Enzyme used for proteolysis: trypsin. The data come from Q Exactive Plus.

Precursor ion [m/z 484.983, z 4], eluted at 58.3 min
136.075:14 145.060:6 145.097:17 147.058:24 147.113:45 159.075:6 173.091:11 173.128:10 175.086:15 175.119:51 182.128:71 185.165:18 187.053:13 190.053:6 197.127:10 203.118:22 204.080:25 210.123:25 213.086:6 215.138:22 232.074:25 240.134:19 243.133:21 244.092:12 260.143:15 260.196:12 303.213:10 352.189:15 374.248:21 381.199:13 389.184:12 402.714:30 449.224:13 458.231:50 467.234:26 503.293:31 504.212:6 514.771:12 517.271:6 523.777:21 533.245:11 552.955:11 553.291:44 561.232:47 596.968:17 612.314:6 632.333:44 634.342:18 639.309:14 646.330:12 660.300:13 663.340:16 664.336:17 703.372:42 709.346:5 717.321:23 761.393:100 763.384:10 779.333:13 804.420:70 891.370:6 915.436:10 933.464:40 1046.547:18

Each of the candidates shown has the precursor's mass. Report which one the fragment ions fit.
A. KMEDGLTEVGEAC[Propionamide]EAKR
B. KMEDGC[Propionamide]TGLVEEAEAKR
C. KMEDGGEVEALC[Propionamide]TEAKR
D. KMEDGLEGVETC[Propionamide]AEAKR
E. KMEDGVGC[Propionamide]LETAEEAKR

Candidate E, KMEDGVGC[Propionamide]LETAEEAKR.

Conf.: 0.90
Peak identities: 804.420 -> y7, 175.119 -> y1, 458.231 -> y8-H2O^2, 561.232 -> b5, 632.333 -> y5, 703.372 -> y6, 933.464 -> y8, 503.293 -> y4, 402.714 -> y7^2, 467.234 -> y8^2, 232.074 -> internal GC[Propionamide], 204.080 -> internal GC[Propionamide]-CO, 717.321 -> b7, 215.138 -> internal LE-CO, 523.777 -> y9^2, 243.133 -> internal LE, 374.248 -> y3, 1046.547 -> y9, 145.097 -> internal TA-CO, 260.143 -> b2, 352.189 -> y6^2, 639.309 -> y11^2, 660.300 -> b6, 389.184 -> b3, 514.771 -> y9-H2O^2, 173.091 -> internal TA, 303.213 -> y2, 891.370 -> b8, 504.212 -> b4